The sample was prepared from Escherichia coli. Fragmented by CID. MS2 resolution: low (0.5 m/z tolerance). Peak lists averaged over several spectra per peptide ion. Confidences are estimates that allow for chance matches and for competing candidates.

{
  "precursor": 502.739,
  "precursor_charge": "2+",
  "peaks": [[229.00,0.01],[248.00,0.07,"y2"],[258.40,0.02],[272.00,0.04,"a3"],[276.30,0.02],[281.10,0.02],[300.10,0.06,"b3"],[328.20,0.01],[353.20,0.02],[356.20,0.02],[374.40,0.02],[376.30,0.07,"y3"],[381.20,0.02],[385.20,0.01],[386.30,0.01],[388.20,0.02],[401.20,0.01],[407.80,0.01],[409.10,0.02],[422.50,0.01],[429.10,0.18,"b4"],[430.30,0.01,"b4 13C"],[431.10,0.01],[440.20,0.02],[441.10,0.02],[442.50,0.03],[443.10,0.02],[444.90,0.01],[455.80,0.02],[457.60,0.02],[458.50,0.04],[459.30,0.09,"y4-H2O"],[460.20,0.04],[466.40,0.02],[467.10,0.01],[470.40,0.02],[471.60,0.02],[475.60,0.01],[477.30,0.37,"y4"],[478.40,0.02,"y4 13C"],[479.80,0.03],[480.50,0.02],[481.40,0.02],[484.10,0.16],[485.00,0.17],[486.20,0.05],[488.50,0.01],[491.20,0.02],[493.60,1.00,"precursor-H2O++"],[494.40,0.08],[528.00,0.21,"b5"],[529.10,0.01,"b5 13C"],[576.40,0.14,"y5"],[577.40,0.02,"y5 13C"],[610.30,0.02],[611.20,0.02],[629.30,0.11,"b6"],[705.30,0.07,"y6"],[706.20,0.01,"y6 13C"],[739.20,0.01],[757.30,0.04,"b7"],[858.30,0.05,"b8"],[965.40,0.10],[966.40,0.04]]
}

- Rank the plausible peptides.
  C[Pyro-carbamidomethyl]GVEVTQTK 0.99